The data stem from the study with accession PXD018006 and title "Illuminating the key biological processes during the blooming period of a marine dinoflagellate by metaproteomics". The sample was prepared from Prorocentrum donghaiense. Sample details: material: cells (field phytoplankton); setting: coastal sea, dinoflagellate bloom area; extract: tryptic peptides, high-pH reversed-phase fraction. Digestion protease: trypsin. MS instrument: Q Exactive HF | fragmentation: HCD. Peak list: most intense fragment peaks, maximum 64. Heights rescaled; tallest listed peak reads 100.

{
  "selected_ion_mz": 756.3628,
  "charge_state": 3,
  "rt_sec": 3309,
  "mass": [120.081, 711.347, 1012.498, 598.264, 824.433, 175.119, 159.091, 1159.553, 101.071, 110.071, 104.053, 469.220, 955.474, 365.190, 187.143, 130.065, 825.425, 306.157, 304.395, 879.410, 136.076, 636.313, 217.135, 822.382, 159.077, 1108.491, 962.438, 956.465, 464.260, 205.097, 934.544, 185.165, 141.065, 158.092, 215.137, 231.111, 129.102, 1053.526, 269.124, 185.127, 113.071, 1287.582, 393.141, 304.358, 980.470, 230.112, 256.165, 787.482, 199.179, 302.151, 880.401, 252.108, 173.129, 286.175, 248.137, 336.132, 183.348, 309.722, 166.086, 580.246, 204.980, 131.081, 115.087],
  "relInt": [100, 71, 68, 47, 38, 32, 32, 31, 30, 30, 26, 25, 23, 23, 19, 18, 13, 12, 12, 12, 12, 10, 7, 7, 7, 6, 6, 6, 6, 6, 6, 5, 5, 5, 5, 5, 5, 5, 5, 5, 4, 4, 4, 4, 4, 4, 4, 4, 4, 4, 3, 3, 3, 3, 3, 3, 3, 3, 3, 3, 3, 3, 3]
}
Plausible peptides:
#1 LNHVGDWGTQFGMLLEYMR: very strong
Elemental formula: C102H151N27O28S2
Theoretical neutral mass: 2266.0663 Da
Precursor mass error: +0.1 ppm
Cleavages seen: 15 of 18
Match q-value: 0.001
Protein match: arginine--tRNA ligase (PCOR1329_LOCUS36502, A0ABN9T8K6)
Neutral mass: 2266.067 Da
Stretches of unproven order: L1-H3, G5-D6
Marked peaks:
m/z 101.071: immonium Q
m/z 104.053: immonium M
m/z 110.071: immonium H
m/z 120.081: immonium F
m/z 131.081: internal GT-CO
m/z 136.076: immonium Y
m/z 141.065: internal GT-H2O
m/z 158.092: y1-NH3
m/z 159.077: internal GT
m/z 159.091: immonium W
m/z 175.119: y1
m/z 205.097: internal FG
m/z 230.112: internal TQ
m/z 252.108: internal NH
m/z 302.151: internal GML
m/z 306.157: y2
m/z 365.190: b3
m/z 464.260: b4
m/z 469.220: y3
m/z 580.246: y4-H2O
m/z 598.264: y4
m/z 636.313: b6
m/z 711.347: y5
m/z 822.382: b7
m/z 824.433: y6
m/z 879.410: b8
m/z 955.474: y7
m/z 962.438: b9-H2O
m/z 980.470: b9
m/z 1012.498: y8
m/z 1159.553: y9